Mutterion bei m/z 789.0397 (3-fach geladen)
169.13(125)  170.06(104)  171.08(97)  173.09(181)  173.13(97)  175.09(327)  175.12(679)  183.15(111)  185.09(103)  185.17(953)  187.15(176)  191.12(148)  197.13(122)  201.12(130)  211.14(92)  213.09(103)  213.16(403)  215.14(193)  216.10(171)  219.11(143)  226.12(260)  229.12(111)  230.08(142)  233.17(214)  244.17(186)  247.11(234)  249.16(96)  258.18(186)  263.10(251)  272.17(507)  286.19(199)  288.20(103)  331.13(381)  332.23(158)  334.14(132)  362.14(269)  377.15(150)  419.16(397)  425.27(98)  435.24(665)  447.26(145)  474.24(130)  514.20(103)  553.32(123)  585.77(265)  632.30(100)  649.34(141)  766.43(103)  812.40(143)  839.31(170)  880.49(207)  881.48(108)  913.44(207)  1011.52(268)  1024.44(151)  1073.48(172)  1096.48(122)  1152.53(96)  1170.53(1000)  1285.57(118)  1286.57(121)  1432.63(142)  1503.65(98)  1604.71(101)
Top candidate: VLTNDFATAFDPC[+57.0215]TYW[+15.9949]DGKK, 0.90
Theoretical neutral mass: 2364.0732 Da; Mass error: +10.1 ppm; Share of listed intensity explained: 40%; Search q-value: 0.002; Taxon: Kuenenia stuttgartiensis
Peaks accounted for:
  332.23 y3
  447.26 y4
  649.34 y5
  812.40 y6
  913.44 y7
  1073.48 y8
  1170.53 y9
  585.77 y9^2
  1285.57 y10
  1432.63 y11
  1503.65 y12
  1604.71 y13
  213.16 b2
  258.18 y2-NH3
  632.30 y5-NH3
  1152.53 y9-H2O
  185.17 a2
  331.13 int. TND
  334.14 int. DFA
  377.15 int. NDF
  839.31 int. PC[+57.0215]TYW[+15.9949]D
  1286.57 y10 13C

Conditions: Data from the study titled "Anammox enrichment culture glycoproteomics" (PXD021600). The study's record names Candidatus Kuenenia stuttgartensis and Candidatus Brocadia sapporoensis. Recorded for this sample: material: enrichment culture biomass. Proteins were cut into peptides with trypsin. Fragment spectra were generated by HCD and measured on Q Exactive.